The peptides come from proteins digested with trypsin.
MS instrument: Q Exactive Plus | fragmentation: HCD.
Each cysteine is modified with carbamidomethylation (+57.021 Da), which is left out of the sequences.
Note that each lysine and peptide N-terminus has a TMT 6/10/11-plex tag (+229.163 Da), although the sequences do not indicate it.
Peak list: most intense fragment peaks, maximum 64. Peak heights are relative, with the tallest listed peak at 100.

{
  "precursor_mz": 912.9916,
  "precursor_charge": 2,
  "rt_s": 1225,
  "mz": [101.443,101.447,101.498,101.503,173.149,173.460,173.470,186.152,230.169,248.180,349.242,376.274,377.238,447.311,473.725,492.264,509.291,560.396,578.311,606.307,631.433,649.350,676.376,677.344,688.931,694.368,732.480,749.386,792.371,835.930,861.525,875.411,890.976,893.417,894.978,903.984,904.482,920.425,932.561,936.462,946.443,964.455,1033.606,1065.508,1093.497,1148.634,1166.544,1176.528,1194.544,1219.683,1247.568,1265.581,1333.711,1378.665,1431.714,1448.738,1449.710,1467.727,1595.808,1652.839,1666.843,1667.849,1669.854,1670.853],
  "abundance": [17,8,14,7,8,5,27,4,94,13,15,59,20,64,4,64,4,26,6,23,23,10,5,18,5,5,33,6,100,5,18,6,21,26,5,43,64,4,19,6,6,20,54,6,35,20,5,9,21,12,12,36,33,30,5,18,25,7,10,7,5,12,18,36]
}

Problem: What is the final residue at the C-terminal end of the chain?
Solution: Lysine, written K.

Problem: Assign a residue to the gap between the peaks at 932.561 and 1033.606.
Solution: Here the gap is 101.045, a match for threonine (T) with its residue mass of 101.048.

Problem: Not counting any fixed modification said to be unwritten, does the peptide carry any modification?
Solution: The answer is no.

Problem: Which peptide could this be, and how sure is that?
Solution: FDNADTAETAIAK
Reliability: 0.99

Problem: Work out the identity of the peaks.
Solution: 230.169: tag ion, 349.242: a1, 376.274: y1, 377.238: b1, 447.311: y2, 492.264: b2, 560.396: y3, 578.311: a3, 606.307: b3, 631.433: y4, 649.350: a4, 677.344: b4, 732.480: y5, 792.371: b5, 861.525: y6, 875.411: b6-H2O, 893.417: b6, 903.984: parent-H2O++, 904.482: parent-NH3++, 932.561: y7, 936.462: a7, 946.443: b7-H2O, 964.455: b7, 1033.606: y8, 1065.508: a8, 1093.497: b8, 1148.634: y9, 1166.544: a9, 1176.528: b9-H2O, 1194.544: b9, 1247.568: b10-H2O, 1265.581: b10, 1333.711: y11, 1378.665: b11, 1448.738: y12, 1449.710: b12

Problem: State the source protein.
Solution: RRM domain-containing protein (CTHT_0048550, G0SB16, Chaetomium thermophilum), residues 560 to 572.

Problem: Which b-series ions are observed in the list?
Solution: b1, b2, b3, b4, b5, b6, b7, b8, b9, b10, b11 and b12.

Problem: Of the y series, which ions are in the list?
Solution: y1, y2, y3, y4, y5, y6, y7, y8, y9, y11 and y12.